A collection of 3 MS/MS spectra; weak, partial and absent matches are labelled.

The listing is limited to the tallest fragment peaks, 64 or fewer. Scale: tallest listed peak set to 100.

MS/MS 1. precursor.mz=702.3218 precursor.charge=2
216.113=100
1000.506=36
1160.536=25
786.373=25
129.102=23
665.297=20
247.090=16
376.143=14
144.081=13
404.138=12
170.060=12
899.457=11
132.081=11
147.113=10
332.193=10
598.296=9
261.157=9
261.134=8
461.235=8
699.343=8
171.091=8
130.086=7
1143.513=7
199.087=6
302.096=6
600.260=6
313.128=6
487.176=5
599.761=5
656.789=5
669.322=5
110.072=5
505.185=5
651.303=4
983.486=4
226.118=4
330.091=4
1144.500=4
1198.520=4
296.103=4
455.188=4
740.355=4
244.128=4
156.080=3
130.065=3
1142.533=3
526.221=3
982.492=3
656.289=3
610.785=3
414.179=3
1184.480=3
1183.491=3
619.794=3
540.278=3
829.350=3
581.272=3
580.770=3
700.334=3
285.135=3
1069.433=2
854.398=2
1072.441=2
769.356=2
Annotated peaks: 110.072 [imm. H], 129.102 [y1-H2O], 130.086 [y1-NH3], 147.113 [y1], 216.113 [a1], 244.128 [y2-NH3], 261.157 [y2], 332.193 [y3], 376.143 [a2], 404.138 [b2], 455.188 [internal STHE], 461.235 [y4], 487.176 [b3-H2O], 505.185 [b3], 580.770 [y10²⁺], 581.272 [y5-NH3], 598.296 [y5], 600.260 [b4-H2O], 699.343 [y6], 786.373 [y7], 899.457 [y8], 982.492 [y9-H2O], 983.486 [y9-NH3], 1000.506 [y9], 1142.533 [y10-H2O], 1143.513 [y10-NH3], 1160.536 [y10]
Peptide matches: {"[+57.0215]-WC[+57.0215]TISTHEANK": "medium"}

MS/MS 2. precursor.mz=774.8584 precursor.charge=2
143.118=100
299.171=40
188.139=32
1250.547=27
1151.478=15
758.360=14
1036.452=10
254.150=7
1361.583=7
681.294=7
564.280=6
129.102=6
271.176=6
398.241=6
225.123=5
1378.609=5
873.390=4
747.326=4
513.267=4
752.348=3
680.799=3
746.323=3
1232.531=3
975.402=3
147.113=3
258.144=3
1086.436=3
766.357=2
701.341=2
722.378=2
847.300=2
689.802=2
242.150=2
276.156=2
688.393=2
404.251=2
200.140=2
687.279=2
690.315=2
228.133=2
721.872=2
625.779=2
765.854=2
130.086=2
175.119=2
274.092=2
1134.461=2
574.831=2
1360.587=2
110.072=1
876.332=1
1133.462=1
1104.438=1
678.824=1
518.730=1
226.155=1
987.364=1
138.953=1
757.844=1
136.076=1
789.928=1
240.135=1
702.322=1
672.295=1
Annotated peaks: 110.072 [imm. H], 129.102 [y1-H2O], 130.086 [y1-NH3], 136.076 [imm. Y], 143.118 [a1], 147.113 [y1], 200.140 [internal QV-CO], 228.133 [internal QV], 258.144 [y2-H2O], 271.176 [a2], 276.156 [y2], 299.171 [b2], 398.241 [b3], 404.251 [y3], 513.267 [b4], 518.730 [y8²⁺], 564.280 [y4], 625.779 [y10²⁺], 680.799 [y11-H2O²⁺], 681.294 [y11-NH3²⁺], 689.802 [y11²⁺], 701.341 [y5], 758.360 [y6], 765.854 [precursor-H2O²⁺], 766.357 [precursor-H2O²⁺ iso1], 873.390 [y7], 1036.452 [y8], 1133.462 [y9-H2O], 1134.461 [y9-NH3], 1151.478 [y9], 1232.531 [y10-H2O], 1250.547 [y10], 1360.587 [y11-H2O], 1361.583 [y11-NH3], 1378.609 [y11]
Peptide matches: {"[+57.0215]-IQVDYDGHC[+57.0215]KEK": "medium"}

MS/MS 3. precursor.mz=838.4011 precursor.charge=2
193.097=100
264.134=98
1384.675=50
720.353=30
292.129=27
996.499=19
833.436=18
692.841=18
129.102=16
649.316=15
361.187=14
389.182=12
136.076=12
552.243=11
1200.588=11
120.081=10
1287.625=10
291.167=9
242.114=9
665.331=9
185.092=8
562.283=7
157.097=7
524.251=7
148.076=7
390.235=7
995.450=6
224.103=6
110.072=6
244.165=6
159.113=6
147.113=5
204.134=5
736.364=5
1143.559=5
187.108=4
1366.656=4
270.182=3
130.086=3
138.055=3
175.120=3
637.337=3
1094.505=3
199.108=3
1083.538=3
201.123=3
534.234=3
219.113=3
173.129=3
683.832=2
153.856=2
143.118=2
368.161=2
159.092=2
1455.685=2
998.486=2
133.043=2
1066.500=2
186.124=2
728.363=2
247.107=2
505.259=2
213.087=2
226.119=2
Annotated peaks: 120.081 [imm. F], 129.102 [y1-H2O], 130.086 [y1-NH3], 136.076 [imm. Y], 147.113 [y1], 157.097 [internal PS-CO], 185.092 [internal PS], 186.124 [y2-H2O], 187.108 [y2-NH3], 193.097 [a1], 204.134 [y2], 224.103 [internal PSG-H2O], 242.114 [internal PSG], 264.134 [a2], 291.167 [y3], 292.129 [b2], 361.187 [a3], 368.161 [internal GFY], 389.182 [b3], 390.235 [y4], 505.259 [y5], 552.243 [internal PSGFY], 562.283 [y6], 649.316 [y7], 665.331 [internal PSGFYI], 683.832 [y14-H2O²⁺], 692.841 [y14²⁺], 720.353 [y8], 728.363 [y15²⁺], 833.436 [y9], 996.499 [y10], 1143.559 [y11], 1200.588 [y12], 1287.625 [y13], 1366.656 [y14-H2O], 1384.675 [y14]
Peptide matches: {"[+57.0215]-YAPSGFYIASGDVSGK": "medium"}

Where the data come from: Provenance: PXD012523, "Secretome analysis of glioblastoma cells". The sample under study is from Homo sapiens. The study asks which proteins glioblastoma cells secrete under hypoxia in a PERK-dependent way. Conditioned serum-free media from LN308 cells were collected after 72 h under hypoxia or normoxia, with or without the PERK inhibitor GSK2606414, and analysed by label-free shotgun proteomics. The sample: strain: LN308 glioblastoma cell line; material: conditioned medium (secretome); medium: serum-free DMEM; extract: ethanol-precipitated proteins, tryptic digest. Proteolysis was carried out with trypsin. Spectra from Q Exactive, fragmentation method HCD.